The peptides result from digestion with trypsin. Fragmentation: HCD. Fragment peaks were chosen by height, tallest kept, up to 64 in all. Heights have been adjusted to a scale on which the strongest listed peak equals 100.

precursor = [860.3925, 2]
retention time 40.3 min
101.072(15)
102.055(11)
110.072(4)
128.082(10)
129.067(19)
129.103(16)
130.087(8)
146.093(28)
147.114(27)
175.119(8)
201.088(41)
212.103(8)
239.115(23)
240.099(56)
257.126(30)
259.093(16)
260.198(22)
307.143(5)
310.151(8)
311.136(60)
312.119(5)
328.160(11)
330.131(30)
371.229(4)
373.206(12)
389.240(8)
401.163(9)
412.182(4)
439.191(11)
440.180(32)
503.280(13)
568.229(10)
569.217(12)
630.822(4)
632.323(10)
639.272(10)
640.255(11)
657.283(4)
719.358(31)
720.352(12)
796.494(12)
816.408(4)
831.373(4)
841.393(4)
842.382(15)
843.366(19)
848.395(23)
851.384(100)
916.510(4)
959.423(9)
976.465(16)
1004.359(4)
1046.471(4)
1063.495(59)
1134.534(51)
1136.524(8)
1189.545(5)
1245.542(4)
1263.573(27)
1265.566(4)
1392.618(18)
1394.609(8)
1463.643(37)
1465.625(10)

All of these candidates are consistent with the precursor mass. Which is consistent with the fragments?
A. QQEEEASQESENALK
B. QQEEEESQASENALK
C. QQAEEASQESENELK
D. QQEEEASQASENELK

C
Matched b and y ions stand at 4 for A, 4 for B, 16 for C and 8 for D.

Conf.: 0.99
Marked peaks: 101.072 = a1 | 102.055 = immonium E | 129.103 = y1-H2O | 130.087 = y1-NH3 | 147.114 = y1 | 201.088 = internal AE | 239.115 = b2-H2O | 240.099 = b2-NH3 | 257.126 = b2 | 259.093 = internal EE | 260.198 = y2 | 310.151 = b3-H2O | 311.136 = b3-NH3 | 312.119 = internal AEE-H2O | 328.160 = b3 | 330.131 = internal AEE | 371.229 = y3-H2O | 389.240 = y3 | 439.191 = b4-H2O | 440.180 = b4-NH3 | 503.280 = y4 | 568.229 = b5-H2O | 569.217 = b5-NH3 | 632.323 = y5 | 639.272 = b6-H2O | 640.255 = b6-NH3 | 657.283 = b6 | 719.358 = y6 | 831.373 = y7-NH3 | 848.395 = y7 | 851.384 = p-H2O++ | 959.423 = y8-NH3 | 976.465 = y8 | 1046.471 = y9-NH3 | 1063.495 = y9 | 1134.534 = y10 | 1245.542 = y11-H2O | 1263.573 = y11 | 1392.618 = y12 | 1463.643 = y13